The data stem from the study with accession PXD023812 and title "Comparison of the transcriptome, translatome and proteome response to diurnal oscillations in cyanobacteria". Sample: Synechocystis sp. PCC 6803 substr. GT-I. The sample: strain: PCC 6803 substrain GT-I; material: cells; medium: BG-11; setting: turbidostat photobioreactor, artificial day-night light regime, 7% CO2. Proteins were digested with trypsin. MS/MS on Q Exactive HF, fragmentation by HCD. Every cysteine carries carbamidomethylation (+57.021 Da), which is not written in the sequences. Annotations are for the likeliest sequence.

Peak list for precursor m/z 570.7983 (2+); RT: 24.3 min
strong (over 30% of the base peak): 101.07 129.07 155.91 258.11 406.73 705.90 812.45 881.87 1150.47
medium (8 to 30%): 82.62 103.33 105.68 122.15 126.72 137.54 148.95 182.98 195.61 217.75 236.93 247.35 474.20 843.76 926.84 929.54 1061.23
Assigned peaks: 101.07 (a2), 129.07 (b2), 258.11 (b3), 406.73 (y8²⁺), 812.45 (y8)
Leading candidate: GAEAPGVSEPVK [90%]
PTMs: none
Chemical formula: C49H81N13O18
Monoisotopic mass: 1139.5823 Da
Mass error: -0.2 ppm
Share of listed intensity explained: 32%
Bond coverage: 3 of 11
Order not fixed by the main ion series: G1-A2, P5-K12